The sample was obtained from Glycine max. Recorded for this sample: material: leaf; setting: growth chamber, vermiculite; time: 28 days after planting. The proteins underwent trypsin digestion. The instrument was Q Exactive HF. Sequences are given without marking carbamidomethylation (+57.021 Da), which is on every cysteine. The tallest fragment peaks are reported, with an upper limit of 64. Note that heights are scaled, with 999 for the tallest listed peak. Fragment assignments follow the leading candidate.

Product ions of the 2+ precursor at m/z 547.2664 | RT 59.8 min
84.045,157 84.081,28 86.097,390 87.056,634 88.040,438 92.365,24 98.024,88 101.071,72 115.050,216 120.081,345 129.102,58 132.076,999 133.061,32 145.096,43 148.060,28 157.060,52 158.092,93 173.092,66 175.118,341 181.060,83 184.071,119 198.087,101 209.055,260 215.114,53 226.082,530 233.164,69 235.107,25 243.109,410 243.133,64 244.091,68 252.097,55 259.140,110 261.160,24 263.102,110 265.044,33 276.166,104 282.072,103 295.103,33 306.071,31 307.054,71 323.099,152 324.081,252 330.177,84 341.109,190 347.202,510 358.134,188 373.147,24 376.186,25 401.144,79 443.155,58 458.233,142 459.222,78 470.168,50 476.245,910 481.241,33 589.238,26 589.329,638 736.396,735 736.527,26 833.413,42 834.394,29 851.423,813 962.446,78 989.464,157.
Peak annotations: [(84.05, "immonium E-H2O"), (86.10, "immonium L/I"), (87.06, "a1"), (88.04, "immonium D"), (101.07, "immonium Q"), (120.08, "immonium F"), (145.10, "internal-AT-CO"), (158.09, "y1-NH3"), (173.09, "internal-AT"), (175.12, "y1"), (215.11, "a2"), (226.08, "b2-NH3"), (233.16, "internal-FI-CO"), (235.11, "internal-DF-CO"), (243.11, "b2"), (243.13, "internal-IE"), (244.09, "internal-QD"), (259.14, "y2-NH3"), (261.16, "internal-FI"), (263.10, "internal-DF"), (276.17, "y2"), (330.18, "y3-NH3"), (341.11, "b3-NH3"), (347.20, "y3"), (358.13, "b3"), (376.19, "internal-DFI"), (458.23, "y4-H2O"), (459.22, "y4-NH3"), (476.25, "y4"), (481.24, "y8-H2O²⁺"), (589.33, "y5"), (736.40, "y6"), (833.41, "y7-H2O"), (834.39, "y7-NH3"), (851.42, "y7")]
Leading candidate: NQDFIEATR
P(correct): 0.99
Runners-up: nothing close
Formula: C46H72N14O17
Monoisotopic mass: 1092.5200 Da
Error: -1.6 ppm
Intensity explained: 72%
Backbone bonds with an ion: 7 of 8
Residues whose order the peaks leave open: N1-Q2